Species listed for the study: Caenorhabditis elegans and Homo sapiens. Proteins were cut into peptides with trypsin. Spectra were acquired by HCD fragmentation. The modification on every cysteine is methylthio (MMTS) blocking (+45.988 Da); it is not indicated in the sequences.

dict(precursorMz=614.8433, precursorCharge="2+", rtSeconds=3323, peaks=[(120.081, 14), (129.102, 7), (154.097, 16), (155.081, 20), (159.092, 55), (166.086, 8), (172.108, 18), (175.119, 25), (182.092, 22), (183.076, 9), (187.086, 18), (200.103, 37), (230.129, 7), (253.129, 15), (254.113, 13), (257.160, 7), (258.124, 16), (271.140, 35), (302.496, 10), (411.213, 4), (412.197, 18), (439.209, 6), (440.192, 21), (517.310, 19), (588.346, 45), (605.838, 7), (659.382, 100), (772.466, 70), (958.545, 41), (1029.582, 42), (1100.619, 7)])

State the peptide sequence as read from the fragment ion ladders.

The precursor at m/z 614.8433 with charge 2+ has a neutral mass of 1227.672 Da.

y series, C-terminal end first, starting from the mass of water plus a proton (19.018):
y1 175.119: +156.101 = R
y 517.310: +342.191 = perhaps R + W (order unknown)
y 588.346: +71.036 = A
y 659.382: +71.036 = A
y 772.466: +113.084 = L/I
y 958.545: +186.079 = W
y 1029.582: +71.037 = A
y 1100.619: +71.037 = A
The last y ion falls 128.06 short of MH+, which corresponds to Q

Stepping through the b ions from the N-terminus, beginning from a proton (1.007):
b2 200.103: +199.096 = perhaps A + Q (order unknown)
b3 271.140: +71.037 = A

What the steps support is QAAWLAA(342.191 Da)R; they leave the rest open. Read L as L or I.

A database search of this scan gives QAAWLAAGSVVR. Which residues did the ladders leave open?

342.191 = GSVV (calculated 342.190)
Peptide mass: 1227.672 Da (calculated).

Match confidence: secure, 99%
Fragment ions: {"175.119": "y1+", "517.310": "y5+", "588.346": "y6+", "659.382": "y7+", "772.466": "y8+", "958.545": "y9+", "1029.582": "y10+", "1100.619": "y11+", "200.103": "b2+", "271.140": "b3+", "257.160": "y2-NH3+", "182.092": "b2-H2O+", "183.076": "b2-NH3+", "253.129": "b3-H2O+", "254.113": "b3-NH3+", "439.209": "b4-H2O+", "440.192": "b4-NH3+", "172.108": "a2+", "605.838": "prec-H2O++", "230.129": "internal AW-CO", "258.124": "internal AW", "159.092": "Imm-W"}